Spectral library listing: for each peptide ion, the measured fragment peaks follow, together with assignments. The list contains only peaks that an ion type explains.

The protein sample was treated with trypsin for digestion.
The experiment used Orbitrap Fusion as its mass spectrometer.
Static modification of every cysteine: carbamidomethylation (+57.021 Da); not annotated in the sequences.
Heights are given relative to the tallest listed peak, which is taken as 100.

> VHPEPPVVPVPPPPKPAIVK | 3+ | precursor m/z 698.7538
peak 129.10 / 43 <y1-H2O>
peak 130.09 / 4 <y1-NH3>
peak 147.11 / 15 <y1>
peak 167.12 / 10 <internal PP-CO>
peak 169.13 / 22 <internal PV-CO>
peak 195.11 / 15 <internal PP>
peak 197.13 / 14 <internal PV>
peak 199.11 / 2 <internal PE-CO>
peak 209.14 / 7 <a2>
peak 226.15 / 7 <internal PK>
peak 227.10 / 7 <internal PE>
peak 237.13 / 45 <b2>
peak 246.18 / 6 <y2>
peak 280.64 / 2 <b5^2+>
peak 282.18 / 7 <internal PAI>
peak 294.18 / 21 <internal PPV>
peak 296.20 / 3 <internal PVV>
peak 323.21 / 20 <internal PPK>
peak 324.15 / 14 <internal PEP>
peak 329.17 / 8 <b6^2+>
peak 376.76 / 3 <y7^2+>
peak 381.25 / 7 <internal PAIV>
peak 393.25 / 56 <internal PPVV>
peak 420.26 / 9 <internal PPPK>
peak 425.28 / 46 <y8^2+>
peak 463.23 / 24 <b4>
peak 473.81 / 57 <y9^2+>
peak 490.30 / 10 <internal PPVVP>
peak 492.32 / 3 <internal PVVPV>
peak 507.33 / 8 <internal PKPAI>
peak 517.31 / 9 <internal PPPPK>
peak 520.27 / 17 <internal PEPPV>
peak 522.33 / 56 <y10^2+>
peak 527.35 / 27 <y5>
peak 560.28 / 10 <b5>
peak 589.37 / 36 <internal PPVVPV>
peak 604.38 / 13 <internal PPKPAI>
peak 606.40 / 2 <internal PKPAIV>
peak 619.34 / 30 <internal PEPPVV>
peak 655.45 / 3 <y6>
peak 657.34 / 2 <b6>
peak 728.41 / 3 <a7>
peak 752.50 / 32 <y7>
peak 756.40 / 53 <b7>
peak 816.51 / 4 <y16^2+>
peak 827.47 / 8 <a8>
peak 837.45 / 3 <b8-H2O>
peak 849.55 / 100 <y8>
peak 855.47 / 77 <b8>
peak 946.60 / 50 <y9>
peak 952.53 / 4 <b9>
peak 1023.60 / 7 <a10>
peak 1043.66 / 90 <y10>
peak 1051.59 / 20 <b10>
peak 1239.78 / 13 <y12>
Posterior probability: 99%